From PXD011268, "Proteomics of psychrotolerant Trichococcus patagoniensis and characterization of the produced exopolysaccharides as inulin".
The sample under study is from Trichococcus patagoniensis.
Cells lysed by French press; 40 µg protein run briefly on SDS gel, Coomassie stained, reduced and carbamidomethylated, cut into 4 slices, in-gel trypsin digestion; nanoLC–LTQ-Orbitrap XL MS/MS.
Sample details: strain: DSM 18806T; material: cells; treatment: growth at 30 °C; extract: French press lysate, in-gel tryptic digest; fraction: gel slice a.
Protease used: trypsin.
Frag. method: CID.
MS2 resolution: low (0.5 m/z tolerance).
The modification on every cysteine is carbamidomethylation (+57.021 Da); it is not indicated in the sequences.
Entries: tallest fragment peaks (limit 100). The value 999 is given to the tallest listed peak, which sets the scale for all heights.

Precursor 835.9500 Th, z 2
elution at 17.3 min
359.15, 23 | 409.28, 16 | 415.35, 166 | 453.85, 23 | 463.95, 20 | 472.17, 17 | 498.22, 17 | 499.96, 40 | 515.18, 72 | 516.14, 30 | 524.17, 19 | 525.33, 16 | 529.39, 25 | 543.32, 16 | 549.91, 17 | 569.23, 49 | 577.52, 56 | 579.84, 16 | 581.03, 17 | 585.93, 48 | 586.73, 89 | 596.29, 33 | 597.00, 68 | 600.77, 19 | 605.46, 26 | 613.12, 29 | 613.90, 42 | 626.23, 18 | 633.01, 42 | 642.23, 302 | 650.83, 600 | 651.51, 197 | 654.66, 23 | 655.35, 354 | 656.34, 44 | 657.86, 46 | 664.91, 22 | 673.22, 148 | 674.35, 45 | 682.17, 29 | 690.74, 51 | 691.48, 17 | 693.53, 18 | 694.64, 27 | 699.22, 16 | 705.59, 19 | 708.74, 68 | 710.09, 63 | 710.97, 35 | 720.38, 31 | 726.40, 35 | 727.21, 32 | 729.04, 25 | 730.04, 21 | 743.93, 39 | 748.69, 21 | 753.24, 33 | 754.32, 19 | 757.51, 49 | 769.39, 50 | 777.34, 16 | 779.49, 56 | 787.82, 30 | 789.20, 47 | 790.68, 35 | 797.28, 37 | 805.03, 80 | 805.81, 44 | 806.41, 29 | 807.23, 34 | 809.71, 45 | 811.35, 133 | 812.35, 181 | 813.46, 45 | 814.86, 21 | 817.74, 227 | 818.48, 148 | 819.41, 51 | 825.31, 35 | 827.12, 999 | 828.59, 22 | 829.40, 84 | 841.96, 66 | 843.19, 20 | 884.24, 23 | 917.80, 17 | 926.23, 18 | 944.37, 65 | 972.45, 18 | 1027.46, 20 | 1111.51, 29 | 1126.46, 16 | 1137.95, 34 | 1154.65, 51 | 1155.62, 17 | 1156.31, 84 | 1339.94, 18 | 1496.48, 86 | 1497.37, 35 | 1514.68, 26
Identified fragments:
- 515.18: y_4
- 829.40: y_7 +GKE
- 415.35: y_7++
- 944.37: y_8 +D
- 586.73: y_10++ +NL
- 650.83: y_11++ +E
- 499.96: b_5
- 1027.46: b_10
- 1156.31: b_11 +E
- 1496.48: b_14 +ALR
- 811.35: y_7-H2O
- 812.35: y_7-NH3
- 597.00: b_6-NH3
- 710.09: b_7-NH3
- 825.31: b_8-NH3
- 827.12: precursor-H2O++
- 516.14: y_4 13C
- 710.97: b_7-NH3 13C
- 813.46: y_7-NH3 13C
- 1497.37: b_14 13C
Sequence: LAADENLDGKEALRR, 99%
Monoisotopic mass: 1669.8747 Da
Precursor mass error: +6.4 ppm
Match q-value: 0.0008
Protein match: Glutamine--fructose-6-phosphate aminotransferase [isomerizing] (glmS, A0A2T5INW7)
Measured neutral mass: 1669.885 Da